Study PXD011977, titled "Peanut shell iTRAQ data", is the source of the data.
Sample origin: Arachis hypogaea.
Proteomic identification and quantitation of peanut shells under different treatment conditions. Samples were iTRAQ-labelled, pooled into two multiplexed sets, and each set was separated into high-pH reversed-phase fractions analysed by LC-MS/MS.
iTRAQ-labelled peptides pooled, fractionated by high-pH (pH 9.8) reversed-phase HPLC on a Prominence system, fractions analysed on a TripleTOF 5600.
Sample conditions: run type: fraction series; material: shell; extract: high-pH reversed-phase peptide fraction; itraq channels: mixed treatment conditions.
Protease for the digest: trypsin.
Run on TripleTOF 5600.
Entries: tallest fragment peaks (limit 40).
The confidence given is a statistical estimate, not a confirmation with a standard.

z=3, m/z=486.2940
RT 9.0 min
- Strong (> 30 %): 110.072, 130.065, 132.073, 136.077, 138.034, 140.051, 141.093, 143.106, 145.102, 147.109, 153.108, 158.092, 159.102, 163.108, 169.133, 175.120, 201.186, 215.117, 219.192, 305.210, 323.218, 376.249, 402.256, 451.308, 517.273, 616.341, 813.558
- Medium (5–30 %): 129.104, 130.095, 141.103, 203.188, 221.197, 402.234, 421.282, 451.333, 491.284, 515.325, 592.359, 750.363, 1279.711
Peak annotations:
175.120 → y1 +R
517.273 → y5
616.341 → y6 +V
376.249 → b1 +[iTRAQ8plex]-A
421.282 → b5^2+
592.359 → b9^2+
158.092 → y1-NH3
515.325 → b2-NH3
305.210 → intact tag
Sequences that fit: {"[iTRAQ8plex]-ARPVLVN[Deamidated]GAVR": "probable"}
PTMs: an iTRAQ 8-plex tag on the N-terminus and deamidation on N7; Chemical formula: C57[13C]7H113N20[15N]O17; Calculated monoisotopic mass: 1455.8829 Da; Cleavages seen: 5 of 10; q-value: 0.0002; Protein match: Transmembrane protein (Ahy_A03g010258, A0A445DLS6); Location: 372-382; Organism: Arachis hypogaea; Measured neutral mass: 1455.860 Da